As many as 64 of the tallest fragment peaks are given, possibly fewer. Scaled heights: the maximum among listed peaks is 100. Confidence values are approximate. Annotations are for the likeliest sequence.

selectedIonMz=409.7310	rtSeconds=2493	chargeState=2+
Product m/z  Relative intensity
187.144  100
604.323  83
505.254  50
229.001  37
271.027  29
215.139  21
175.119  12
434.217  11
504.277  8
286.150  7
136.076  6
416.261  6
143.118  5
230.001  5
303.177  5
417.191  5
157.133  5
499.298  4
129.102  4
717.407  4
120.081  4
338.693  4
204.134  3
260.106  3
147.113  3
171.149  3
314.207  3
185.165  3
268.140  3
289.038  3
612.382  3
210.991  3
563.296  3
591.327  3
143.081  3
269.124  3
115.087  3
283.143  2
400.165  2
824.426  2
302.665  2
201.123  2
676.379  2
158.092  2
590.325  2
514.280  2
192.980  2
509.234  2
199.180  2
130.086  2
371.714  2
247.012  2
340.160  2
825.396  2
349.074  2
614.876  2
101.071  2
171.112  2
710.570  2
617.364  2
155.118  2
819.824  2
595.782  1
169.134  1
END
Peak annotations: 187.144 a2 | 604.323 y5 | 505.254 y4 | 215.139 b2 | 175.119 y1 | 434.217 y3 | 286.150 y2-NH3 | 143.118 internal VA-CO | 303.177 y2 | 417.191 y3-NH3 | 717.407 y6 | 260.106 internal MQ | 314.207 b3 | 302.665 y5++ | 158.092 y1-NH3 | 101.071 immonium Q | 171.112 internal VA
Peptide matches:
* TLVAMQR | high, 99%
Modifications: none; Chemical formula: C34H63N11O10S; Calculated mass: 817.4480 Da; Mass error: -0.7 ppm; Intensity explained: 62%; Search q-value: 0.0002; Protein's organism: Chlamydomonas reinhardtii; Neutral mass: 817.447 Da; Stretches of unproven order: none

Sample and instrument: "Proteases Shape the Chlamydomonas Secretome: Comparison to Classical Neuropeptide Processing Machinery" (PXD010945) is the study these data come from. The sample was obtained from Chlamydomonas reinhardtii. Conditions of this sample: material: soluble secretome of mating gametes; extract: SDS-PAGE gel slice, tryptic digest. Digestion enzyme: trypsin. The experiment used Orbitrap Fusion as its mass spectrometer.